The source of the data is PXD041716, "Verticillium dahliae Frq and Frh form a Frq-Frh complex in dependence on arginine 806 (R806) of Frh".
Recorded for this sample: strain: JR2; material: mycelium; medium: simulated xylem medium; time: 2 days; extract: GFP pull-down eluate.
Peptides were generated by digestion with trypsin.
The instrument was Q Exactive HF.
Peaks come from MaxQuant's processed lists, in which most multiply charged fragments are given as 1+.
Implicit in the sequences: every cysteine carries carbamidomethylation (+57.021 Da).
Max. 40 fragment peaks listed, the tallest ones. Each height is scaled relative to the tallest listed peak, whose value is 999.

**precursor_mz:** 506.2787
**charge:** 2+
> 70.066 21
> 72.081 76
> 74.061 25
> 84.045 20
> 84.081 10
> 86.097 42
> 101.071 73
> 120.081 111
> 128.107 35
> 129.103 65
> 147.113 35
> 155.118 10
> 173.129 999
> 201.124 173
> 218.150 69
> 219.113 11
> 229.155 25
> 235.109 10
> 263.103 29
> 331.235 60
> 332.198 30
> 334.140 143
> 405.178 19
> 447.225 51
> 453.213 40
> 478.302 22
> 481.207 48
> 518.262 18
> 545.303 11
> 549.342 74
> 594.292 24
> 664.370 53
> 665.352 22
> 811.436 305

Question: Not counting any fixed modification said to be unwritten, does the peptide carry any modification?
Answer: No, nothing to report.

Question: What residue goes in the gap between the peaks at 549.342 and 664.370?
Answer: The gap equals 115.028 and corresponds to aspartate (D), which has a residue mass of 115.027.

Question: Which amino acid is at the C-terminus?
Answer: Residue: lysine (K).

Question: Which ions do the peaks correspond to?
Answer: 147.113: y1 | 218.150: y2 | 331.235: y3 | 478.302: y4 | 549.342: y5 | 664.370: y6 | 811.436: y7 | 201.124: b2 | 129.103: y1-H2O | 74.061: a1 | 173.129: a2 | 219.113: internal AF | 235.109: internal FD-CO | 263.103: internal FD | 332.198: internal AFL | 334.140: internal FDA | 447.225: internal DAFL | 481.207: internal FDAF | 72.081: immonium V | 84.081: immonium K-NH3 | 86.097: immonium L/I | 120.081: immonium F

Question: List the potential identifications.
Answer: TVFDAFLAK, 0.99

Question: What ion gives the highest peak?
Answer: Peak m/z 173.129 -> a2: the first 2 residues (TV), charge 1+, minus CO.